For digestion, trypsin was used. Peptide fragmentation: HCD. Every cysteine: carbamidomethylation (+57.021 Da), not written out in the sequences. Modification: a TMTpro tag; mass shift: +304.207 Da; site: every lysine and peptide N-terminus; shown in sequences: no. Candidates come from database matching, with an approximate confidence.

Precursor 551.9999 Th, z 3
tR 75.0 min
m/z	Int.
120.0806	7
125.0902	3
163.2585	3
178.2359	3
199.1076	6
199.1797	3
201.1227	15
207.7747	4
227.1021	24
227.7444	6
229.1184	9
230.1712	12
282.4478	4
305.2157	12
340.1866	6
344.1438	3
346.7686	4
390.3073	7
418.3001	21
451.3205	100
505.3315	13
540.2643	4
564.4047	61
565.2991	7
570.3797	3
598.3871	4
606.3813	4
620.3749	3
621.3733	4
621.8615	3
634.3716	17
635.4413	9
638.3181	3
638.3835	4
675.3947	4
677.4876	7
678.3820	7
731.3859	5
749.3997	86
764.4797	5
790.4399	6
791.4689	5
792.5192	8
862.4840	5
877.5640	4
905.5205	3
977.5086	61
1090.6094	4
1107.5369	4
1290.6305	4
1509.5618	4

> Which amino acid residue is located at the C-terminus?
Lysine, written K.

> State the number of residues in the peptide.
Peptide length = 9 residues.

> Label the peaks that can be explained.
451.3205 y1, 749.3997 b4, 977.5086 b6, 564.4047 y2, 418.3001 b1, 634.3716 b3, 201.1227 int. DI-CO, 505.3315 b2, 305.2157 whole tag, 229.1184 int. DI, 792.5192 y4, 390.3073 a1, 677.4876 y3, 862.4840 b5, 731.3859 b4-H2O, 606.3813 a3, 1090.6094 b7, 344.1438 int. DID

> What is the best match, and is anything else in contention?
LSEDIDLLK
How sure: firm

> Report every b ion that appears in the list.
b1, b2, b3, b4, b5, b6 and b7.

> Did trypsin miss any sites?
It has none.

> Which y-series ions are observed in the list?
y1, y2, y3 and y4.